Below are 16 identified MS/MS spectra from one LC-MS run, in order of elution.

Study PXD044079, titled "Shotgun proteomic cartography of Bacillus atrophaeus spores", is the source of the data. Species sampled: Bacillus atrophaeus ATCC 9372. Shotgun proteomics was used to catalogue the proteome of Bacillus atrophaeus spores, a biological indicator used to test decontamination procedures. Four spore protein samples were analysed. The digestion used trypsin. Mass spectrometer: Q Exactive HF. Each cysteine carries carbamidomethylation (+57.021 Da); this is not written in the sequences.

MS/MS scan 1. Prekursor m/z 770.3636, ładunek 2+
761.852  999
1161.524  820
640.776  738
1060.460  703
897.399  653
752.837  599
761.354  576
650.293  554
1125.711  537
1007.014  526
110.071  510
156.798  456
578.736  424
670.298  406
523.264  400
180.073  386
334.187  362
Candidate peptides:
  QIHTYSTGEGQYR (confidence 90%)
Annotation: 110.071 Imm-H, 523.264 y4, 640.776 y11-18^2, 761.354 p-18^2, 761.852 p-17^2, 897.399 y8, 1060.460 y9, 1161.524 y10

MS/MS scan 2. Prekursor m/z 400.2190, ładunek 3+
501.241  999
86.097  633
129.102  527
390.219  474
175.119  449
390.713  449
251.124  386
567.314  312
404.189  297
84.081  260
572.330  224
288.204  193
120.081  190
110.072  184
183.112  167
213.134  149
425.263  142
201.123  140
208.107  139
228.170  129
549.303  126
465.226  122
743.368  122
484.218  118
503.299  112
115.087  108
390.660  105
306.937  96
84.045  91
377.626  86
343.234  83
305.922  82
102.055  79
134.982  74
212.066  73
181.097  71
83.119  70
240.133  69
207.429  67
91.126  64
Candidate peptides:
  EVVKEIPNDR (confidence 90%)
Annotation: 84.045 Imm-E-18, 84.081 Imm-K-17, 86.097 Imm-L/I, 102.055 a1, 175.119 y1, 201.123 a2, 228.170 internal-VK, 251.124 y4^2, 404.189 y3, 484.218 y4-17, 501.241 y4, 567.314 b5-18, 743.368 y6

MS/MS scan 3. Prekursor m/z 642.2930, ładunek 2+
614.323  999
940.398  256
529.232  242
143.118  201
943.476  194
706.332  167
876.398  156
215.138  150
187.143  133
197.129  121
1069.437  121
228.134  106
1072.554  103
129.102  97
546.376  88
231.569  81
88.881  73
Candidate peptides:
  ITESM(+15.99)TDDSIR (confidence 90%)
Annotation: 187.143 a2, 197.129 b2-18, 215.138 b2, 706.332 y6, 940.398 y8, 1069.437 y9

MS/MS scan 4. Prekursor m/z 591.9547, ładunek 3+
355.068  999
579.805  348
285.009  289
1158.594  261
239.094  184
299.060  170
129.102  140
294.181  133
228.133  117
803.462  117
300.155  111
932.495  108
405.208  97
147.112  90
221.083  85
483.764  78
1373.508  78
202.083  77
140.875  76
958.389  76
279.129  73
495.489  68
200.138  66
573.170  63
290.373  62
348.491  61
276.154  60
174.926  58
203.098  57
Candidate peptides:
  INSDGEPEEGAASKIEK (confidence 90%)
Annotation: 129.102 y1-18, 147.112 y1, 200.138 a2, 228.133 b2, 276.154 y2, 579.805 y11^2, 803.462 y8, 932.495 y9, 1158.594 y11

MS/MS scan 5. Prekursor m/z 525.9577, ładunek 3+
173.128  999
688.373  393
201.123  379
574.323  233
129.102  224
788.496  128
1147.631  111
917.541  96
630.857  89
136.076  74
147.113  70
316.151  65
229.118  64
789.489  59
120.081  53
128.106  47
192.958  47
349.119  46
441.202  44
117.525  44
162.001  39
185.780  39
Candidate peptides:
  TVDITEEGAKLSGKK (confidence 90%)
Annotation: 129.102 y1-18, 147.113 y1, 173.128 a2, 201.123 b2, 229.118 internal-DI, 316.151 b3, 574.323 y11^2, 630.857 y12^2, 688.373 y13^2, 788.496 y8, 917.541 y9, 1147.631 y11

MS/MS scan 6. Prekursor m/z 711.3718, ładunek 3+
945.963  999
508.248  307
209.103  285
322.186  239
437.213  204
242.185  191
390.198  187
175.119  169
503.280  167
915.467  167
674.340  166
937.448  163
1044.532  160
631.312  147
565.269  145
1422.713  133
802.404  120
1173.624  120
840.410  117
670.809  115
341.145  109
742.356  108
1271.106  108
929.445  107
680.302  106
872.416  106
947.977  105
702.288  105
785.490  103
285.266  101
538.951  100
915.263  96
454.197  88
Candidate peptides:
  LKPNEQSYKELQEQIER (confidence 90%)
Annotation: 175.119 y1, 242.185 b2, 341.145 internal-PNE, 674.340 y5, 802.404 y6, 840.410 y13^2, 937.448 y15-17^2, 945.963 y15^2, 1044.532 y8, 1422.713 y11

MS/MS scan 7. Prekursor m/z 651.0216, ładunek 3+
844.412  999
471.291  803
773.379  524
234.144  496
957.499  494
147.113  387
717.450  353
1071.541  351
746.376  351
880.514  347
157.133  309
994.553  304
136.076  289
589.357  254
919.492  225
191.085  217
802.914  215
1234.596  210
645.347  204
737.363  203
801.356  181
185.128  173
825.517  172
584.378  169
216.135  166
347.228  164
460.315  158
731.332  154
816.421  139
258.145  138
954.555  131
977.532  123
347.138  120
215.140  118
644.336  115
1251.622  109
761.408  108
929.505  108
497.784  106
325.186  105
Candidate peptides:
  IASRSEEALNYKEILSK (confidence 99%)
Annotation: 136.076 Imm-Y, 147.113 y1, 157.133 a2, 185.128 b2, 216.135 y2-18, 234.144 y2, 258.145 internal-KE, 347.228 y3, 460.315 y4, 497.784 y8^2, 589.357 y5, 644.336 b6, 645.347 p-17^3, 717.450 y6, 737.363 b13-18^2, 746.376 b13^2, 773.379 b7, 802.914 b14^2, 816.421 a8, 844.412 b8, 880.514 y7, 919.492 y16^2, 929.505 a9, 957.499 b9, 977.532 y8-17, 994.553 y8, 1071.541 b10, 1234.596 b11
Likely co-fragmented peptide: M(+15.99)AQELQIPVQK, charge 2, m/z 650.85; its peaks: 347.138 b3, 471.291 y4, 584.378 y5, 825.517 y7, 954.555 y8

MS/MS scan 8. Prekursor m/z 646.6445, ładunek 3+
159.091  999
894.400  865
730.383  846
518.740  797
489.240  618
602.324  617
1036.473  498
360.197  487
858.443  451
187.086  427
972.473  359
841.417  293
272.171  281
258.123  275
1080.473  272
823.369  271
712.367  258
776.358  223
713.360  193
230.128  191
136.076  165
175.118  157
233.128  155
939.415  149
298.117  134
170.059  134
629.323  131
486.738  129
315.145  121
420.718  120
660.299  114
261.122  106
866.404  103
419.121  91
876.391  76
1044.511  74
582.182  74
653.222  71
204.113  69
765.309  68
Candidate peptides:
  KLCEEYAWQQIEGQR (confidence 99%)
Annotation: 136.076 Imm-Y, 159.091 Imm-W, 175.118 y1, 315.145 internal-WQ, 360.197 y3, 419.121 internal-CEE, 420.718 y7-18^2, 489.240 y4, 582.182 internal-CEEY, 602.324 y5, 660.299 b5, 712.367 y6-18, 713.360 y6-17, 730.383 y6, 823.369 b6, 841.417 y7-17, 858.443 y7, 866.404 a7, 876.391 b7-18, 894.400 b7, 1044.511 y8, 1080.473 b8
Likely co-fragmented peptide: AWPYM(+15.99)EVEPR, charge 2, m/z 647.30; its peaks: 258.123 b2, 272.171 y2, 629.323 y5, 776.358 y6, 939.415 y7, 1036.473 y8

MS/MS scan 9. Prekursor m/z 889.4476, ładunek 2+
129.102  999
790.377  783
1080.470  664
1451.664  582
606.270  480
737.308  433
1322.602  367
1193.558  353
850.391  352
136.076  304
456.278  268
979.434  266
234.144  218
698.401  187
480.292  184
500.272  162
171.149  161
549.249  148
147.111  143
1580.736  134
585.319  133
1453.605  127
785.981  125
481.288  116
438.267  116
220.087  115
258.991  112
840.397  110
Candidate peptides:
  VVKEELTELMGGEESK (confidence 99%)
Annotation: 129.102 y1-18, 147.111 y1, 171.149 a2, 234.144 y2, 438.267 b4-18, 456.278 b4, 549.249 y5, 585.319 b5, 606.270 y6, 698.401 b6, 737.308 y7, 790.377 y14^2, 850.391 y8, 979.434 y9, 1080.470 y10, 1193.558 y11, 1322.602 y12, 1451.664 y13

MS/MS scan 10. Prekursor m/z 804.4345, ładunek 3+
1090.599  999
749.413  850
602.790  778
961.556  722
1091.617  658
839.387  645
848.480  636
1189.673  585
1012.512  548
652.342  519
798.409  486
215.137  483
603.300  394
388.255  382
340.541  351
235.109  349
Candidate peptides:
  ELKQEHEEKAVEIVDFVQLK (confidence 90%)
Annotation: 215.137 a2, 388.255 y3, 749.413 y6, 848.480 y7, 961.556 y8, 1012.512 b17^2, 1090.599 y9, 1189.673 y10

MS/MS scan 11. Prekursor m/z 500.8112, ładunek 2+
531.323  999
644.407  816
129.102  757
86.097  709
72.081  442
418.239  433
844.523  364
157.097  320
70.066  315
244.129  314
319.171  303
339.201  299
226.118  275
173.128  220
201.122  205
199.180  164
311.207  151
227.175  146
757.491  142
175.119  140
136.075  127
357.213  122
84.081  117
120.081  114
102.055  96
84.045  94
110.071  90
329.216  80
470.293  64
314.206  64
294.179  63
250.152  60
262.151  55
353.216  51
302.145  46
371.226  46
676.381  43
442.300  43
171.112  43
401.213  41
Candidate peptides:
  GVSLIIVGSR (confidence 99%)
Annotation: 72.081 Imm-V, 86.097 Imm-L/I, 129.102 a2, 157.097 b2, 173.128 internal-SL-28, 175.119 y1, 199.180 internal-LI-28, 201.122 internal-SL, 226.118 b3-18, 227.175 internal-LI, 244.129 b3, 262.151 y2, 302.145 y3-17, 314.206 internal-SLI, 319.171 y3, 329.216 a4, 339.201 b4-18, 357.213 b4, 401.213 y4-17, 418.239 y4, 442.300 a5, 470.293 b5, 531.323 y5, 644.407 y6, 757.491 y7, 844.523 y8

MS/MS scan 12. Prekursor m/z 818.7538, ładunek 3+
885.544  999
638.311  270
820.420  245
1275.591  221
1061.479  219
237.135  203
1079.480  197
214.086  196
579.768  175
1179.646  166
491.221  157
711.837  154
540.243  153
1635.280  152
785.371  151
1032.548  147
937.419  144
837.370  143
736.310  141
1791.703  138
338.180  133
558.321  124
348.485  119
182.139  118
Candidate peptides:
  VHTPHGSFDTPVFM(+15.99)PVGTLATVK (confidence 90%)
Annotation: 237.135 b2, 338.180 b3, 540.243 b10^2, 579.768 b11-18^2, 638.311 b12^2, 711.837 b13^2, 785.371 b14^2, 885.544 y9, 1061.479 b10-18, 1079.480 b10, 1179.646 y11, 1275.591 b12

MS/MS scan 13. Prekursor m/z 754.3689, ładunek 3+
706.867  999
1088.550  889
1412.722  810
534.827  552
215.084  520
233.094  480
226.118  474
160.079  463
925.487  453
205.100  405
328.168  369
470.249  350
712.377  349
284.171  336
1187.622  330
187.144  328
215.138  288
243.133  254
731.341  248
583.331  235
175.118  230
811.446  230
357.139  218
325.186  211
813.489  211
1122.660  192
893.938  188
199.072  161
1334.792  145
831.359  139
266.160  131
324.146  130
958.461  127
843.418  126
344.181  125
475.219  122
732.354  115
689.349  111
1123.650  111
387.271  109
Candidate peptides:
  MTIETGSEPQVYNVEIWHK (confidence 99%)
Annotation: 187.144 internal-TI-28, 205.100 a2, 215.084 b2-18, 215.138 internal-TI, 226.118 internal-PQ, 233.094 b2, 243.133 internal-IE, 266.160 y2-18, 284.171 y2, 324.146 internal-WH, 325.186 internal-PQV, 328.168 b3-18, 344.181 internal-TIE, 470.249 y3, 475.219 b4, 583.331 y4, 706.867 y11^2, 712.377 y5, 811.446 y6, 831.359 b8-18, 843.418 y14^2, 893.938 y15^2, 925.487 y7, 958.461 y16^2, 1088.550 y8, 1187.622 y9, 1412.722 y11

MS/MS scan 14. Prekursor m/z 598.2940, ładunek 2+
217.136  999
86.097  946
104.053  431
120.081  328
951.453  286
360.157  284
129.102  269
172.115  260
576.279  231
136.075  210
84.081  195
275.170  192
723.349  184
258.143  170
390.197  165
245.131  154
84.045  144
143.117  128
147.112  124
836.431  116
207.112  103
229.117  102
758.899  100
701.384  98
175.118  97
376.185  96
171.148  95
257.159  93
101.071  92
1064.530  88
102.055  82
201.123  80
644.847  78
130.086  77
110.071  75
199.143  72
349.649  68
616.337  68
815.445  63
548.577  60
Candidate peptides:
  MLDLFWDQK (confidence 99%)
Annotation: 84.045 Imm-Q-17, 84.081 Imm-K-17, 86.097 Imm-L/I, 101.071 Imm-Q, 104.053 Imm-M, 120.081 Imm-F, 129.102 y1-18, 130.086 y1-17, 147.112 y1, 201.123 internal-LD-28, 217.136 a2, 229.117 internal-LD, 245.131 b2, 257.159 y2-18, 258.143 y2-17, 275.170 y2, 360.157 b3, 376.185 internal-DLF, 390.197 y3, 576.279 y4, 723.349 y5, 836.431 y6, 951.453 y7, 1064.530 y8

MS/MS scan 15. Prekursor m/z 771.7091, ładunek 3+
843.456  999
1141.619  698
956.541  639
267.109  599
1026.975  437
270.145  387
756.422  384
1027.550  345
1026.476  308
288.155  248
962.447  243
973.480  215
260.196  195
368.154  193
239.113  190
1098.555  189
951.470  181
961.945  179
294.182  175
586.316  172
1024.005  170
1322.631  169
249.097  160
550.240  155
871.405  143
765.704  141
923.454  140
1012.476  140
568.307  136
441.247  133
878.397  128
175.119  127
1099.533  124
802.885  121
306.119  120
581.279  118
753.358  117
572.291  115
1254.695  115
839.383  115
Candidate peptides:
  HETPEINGISHFLEHMFFK (confidence 99%)
Annotation: 239.113 a2, 249.097 b2-18, 267.109 b2, 294.182 y2, 368.154 b3, 441.247 y3, 572.291 y4, 765.704 p-18^3, 802.885 b14^2, 871.405 b15^2, 878.397 b8, 951.470 y7, 973.480 y16^2, 1024.005 y17^2, 1322.631 y10
Likely co-fragmented peptide: SSLLNAISPELELR, charge 2, m/z 771.43; its peaks: 175.119 y1, 288.155 b3, 586.316 b6, 756.422 y6, 843.456 y7, 956.541 y8, 1141.619 y10, 1254.695 y11

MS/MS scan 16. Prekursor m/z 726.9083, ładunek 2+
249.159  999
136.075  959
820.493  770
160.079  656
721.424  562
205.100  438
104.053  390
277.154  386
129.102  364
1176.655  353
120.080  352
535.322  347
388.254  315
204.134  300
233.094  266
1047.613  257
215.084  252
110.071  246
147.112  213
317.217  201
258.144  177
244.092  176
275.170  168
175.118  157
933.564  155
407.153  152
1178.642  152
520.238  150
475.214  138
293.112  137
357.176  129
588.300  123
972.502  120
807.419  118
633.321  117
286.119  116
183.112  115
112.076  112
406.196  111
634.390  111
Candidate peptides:
  LYENIVSVFLQK (confidence 99%)
Annotation: 120.080 Imm-F, 129.102 y1-18, 136.075 Imm-Y, 147.112 y1, 244.092 internal-EN, 249.159 a2, 258.144 y2-17, 275.170 y2, 277.154 b2, 293.112 internal-YE, 357.176 internal-ENI, 388.254 y3, 406.196 b3, 407.153 internal-YEN, 520.238 b4, 535.322 y4, 633.321 b5, 634.390 y5, 721.424 y6, 820.493 y7, 1047.613 y9, 1176.655 y10, 1178.642 b10